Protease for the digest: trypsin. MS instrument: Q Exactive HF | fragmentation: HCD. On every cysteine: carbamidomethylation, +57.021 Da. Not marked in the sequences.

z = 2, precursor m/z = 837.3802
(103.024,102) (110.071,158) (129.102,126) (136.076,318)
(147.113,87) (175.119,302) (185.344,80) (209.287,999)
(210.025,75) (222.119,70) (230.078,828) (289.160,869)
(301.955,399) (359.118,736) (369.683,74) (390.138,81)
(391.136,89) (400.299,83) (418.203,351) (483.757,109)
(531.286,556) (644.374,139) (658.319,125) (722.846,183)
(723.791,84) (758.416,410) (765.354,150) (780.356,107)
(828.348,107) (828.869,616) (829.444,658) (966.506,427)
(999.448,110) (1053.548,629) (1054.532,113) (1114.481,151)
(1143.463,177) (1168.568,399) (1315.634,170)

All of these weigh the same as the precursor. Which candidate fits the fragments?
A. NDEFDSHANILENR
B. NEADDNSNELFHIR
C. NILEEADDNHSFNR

A; NDEFDSHANILENR.

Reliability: near certain
Ions assigned: 289.160: y(2), 230.078: b(2), 359.118: b(3), 829.444: y(7), 1053.548: y(9), 828.869: prec-NH3++, 531.286: y(4), 966.506: y(8), 758.416: y(6), 1168.568: y(10), 418.203: y(3), 175.119: y(1), 722.846: y(12)++, 1143.463: b(10), 1315.634: y(11), 110.071: imm(H), 644.374: y(5), 658.319: y(11)++, 483.757: y(8)++, 780.356: y(13)++